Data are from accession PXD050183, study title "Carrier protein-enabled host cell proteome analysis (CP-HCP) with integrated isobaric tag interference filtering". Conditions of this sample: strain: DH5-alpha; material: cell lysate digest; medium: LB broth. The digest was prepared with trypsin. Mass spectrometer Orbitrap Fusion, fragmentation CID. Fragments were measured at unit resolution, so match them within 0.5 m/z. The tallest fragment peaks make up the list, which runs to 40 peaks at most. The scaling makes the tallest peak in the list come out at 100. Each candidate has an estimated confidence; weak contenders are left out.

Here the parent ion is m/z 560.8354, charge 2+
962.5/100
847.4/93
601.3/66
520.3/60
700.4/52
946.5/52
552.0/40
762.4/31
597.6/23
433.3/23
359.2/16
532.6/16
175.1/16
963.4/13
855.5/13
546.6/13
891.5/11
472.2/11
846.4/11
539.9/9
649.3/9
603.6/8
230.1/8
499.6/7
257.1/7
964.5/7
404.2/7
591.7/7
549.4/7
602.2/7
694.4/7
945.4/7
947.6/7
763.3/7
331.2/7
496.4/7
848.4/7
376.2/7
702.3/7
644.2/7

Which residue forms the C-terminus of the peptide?
Arginine (R).

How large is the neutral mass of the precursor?
In daltons, 1119.656, from (m/z − 1.00728) × 2.

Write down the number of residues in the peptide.
It has 7 residues.

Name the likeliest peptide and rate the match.
[TMT6plex]-ELEVFVR [very strong]

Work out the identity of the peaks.
b(5)	847.4
b(3)	601.3
y(4)	520.3
b(4)	700.4
b(6)	946.5
precursor-H2O^2	552.0
y(6)	762.4
b(1)	359.2
y(1)	175.1
b(2)	472.2
y(5)	649.3
y(2)-NH3	257.1
y(3)-NH3	404.2
b(3) 13C	602.2
b(6) 13C	947.6
y(6) 13C	763.3
a(1)	331.2
b(5) 13C	848.4

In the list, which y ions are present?
y1, y4, y5 and y6.